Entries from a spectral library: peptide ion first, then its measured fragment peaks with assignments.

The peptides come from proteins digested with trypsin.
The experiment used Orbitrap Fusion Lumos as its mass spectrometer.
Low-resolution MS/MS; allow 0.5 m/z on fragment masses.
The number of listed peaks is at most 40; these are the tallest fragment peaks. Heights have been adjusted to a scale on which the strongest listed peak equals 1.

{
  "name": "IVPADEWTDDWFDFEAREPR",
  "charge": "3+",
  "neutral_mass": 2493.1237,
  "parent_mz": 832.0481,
  "x": [185.2,272.2,284.2,413.3,616.6,625.9,663.6,677.1,695.6,715.6,719.5,734.6,755.6,761.7,815.5,841.0,842.7,860.6,869.7,888.6,904.5,910.9,935.8,938.7,960.7,975.6,991.3,1000.2,1001.7,1006.7,1010.3,1029.6,1038.6,1048.7,1057.7,1088.3,1093.2,1100.7,1141.8,1167.7],
  "abundance": [0.10,0.20,0.10,0.11,0.41,0.33,0.11,0.29,0.16,0.15,0.10,0.25,0.11,0.38,0.10,0.20,0.41,0.11,0.66,0.10,0.18,0.17,0.50,0.14,0.26,0.16,0.13,0.31,0.20,0.10,0.14,0.11,0.53,0.10,0.73,0.44,0.67,0.09,1.00,0.12],
  "ion": ["a2+","y2+","","","","","","y10++","","","","y11++","","y18+++","","","y13++","b14-H2O++","b14++","","y7+","","y14++","","","","","y15++","","","","","b17-H2O++","","y16++","","y17++","","y18++",""]
}
ID confidence: 99%

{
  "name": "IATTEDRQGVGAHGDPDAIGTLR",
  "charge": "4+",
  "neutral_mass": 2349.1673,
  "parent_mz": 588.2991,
  "x": [157.1,185.2,446.3,479.9,489.1,555.7,559.4,561.5,576.5,579.4,584.1,596.4,612.4,630.4,655.5,663.0,689.2,689.9,698.6,716.7,722.7,723.3,734.9,740.6,741.3,746.7,749.4,755.1,769.1,804.2,842.5,848.6,860.9,887.6,896.6,957.6,962.5,976.5,1014.6,1015.5],
  "abundance": [0.07,0.09,0.17,0.07,0.05,0.06,0.06,0.13,0.11,0.26,0.09,0.12,0.12,0.09,0.05,0.13,0.17,0.06,0.11,0.11,0.48,0.73,0.07,0.26,0.11,1.00,0.24,0.05,0.05,0.08,0.24,0.17,0.09,0.05,0.16,0.05,0.10,0.21,0.16,0.07],
  "ion": ["","b2+","y4+","","","","y5+","","y11++","","precursor-H2O++++","","","y6+","y19+++","","","y14++","","","y21+++","","","","","y22+++","","b15++","","","y8+","","","","b18++","y9+","","","y10+","y10+ isotope"]
}
ID confidence: 99%